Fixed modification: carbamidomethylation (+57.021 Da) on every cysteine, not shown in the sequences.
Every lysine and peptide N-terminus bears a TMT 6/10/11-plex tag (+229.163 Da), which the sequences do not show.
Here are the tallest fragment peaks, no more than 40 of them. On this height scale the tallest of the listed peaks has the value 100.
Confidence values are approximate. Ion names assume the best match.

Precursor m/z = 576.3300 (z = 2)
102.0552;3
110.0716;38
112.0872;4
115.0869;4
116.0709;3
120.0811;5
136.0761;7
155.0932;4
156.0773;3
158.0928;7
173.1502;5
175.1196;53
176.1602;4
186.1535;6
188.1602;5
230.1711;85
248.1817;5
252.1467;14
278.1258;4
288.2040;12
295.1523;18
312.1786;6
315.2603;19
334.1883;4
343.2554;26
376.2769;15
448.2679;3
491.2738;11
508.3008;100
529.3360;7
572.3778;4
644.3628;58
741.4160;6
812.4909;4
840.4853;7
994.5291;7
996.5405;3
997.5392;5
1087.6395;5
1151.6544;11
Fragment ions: 110.0716 [imm. H]; 112.0872 [imm. R-17]; 158.0928 [y_1-17]; 175.1196 [y_1]; 230.1711 [cleaved tag]; 295.1523 [y_2-17]; 312.1786 [y_2]; 315.2603 [a_1]; 334.1883 [int PVH]; 343.2554 [b_1]; 491.2738 [y_4-17]; 508.3008 [y_4]; 529.3360 [b_2]; 644.3628 [b_3]; 741.4160 [b_4]; 812.4909 [a_5]; 840.4853 [b_5]; 1151.6544 [precursor]
Interpretation: IWDPVHR - high, 98%
Modifications: only the fixed ones | Monoisotopic mass: 1150.6450 Da | Precursor error: +0.4 ppm | Matched intensity: 79% | Backbone bonds with an ion: 6 of 6 | Protein match: Tripeptidyl-peptidase 2 (TPP2, P29144) | Protein's organism: Homo sapiens

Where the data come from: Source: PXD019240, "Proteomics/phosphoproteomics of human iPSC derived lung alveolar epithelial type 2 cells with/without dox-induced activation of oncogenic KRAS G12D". Species of origin: Homo sapiens. Recorded for this sample: strain: iPSC line with NKX2-1 GFP and SFTPC tdTomato reporters; material: iPSC-derived alveolar epithelial type 2 cells; genotype: doxycycline-inducible KRAS G12D in AAVS1; extract: whole proteome; tmt mix: doxycycline vs vehicle. The proteins had been digested by trypsin. Acquired on Q Exactive HF-X. The software merged each recognised isotope cluster into one peak at charge 1.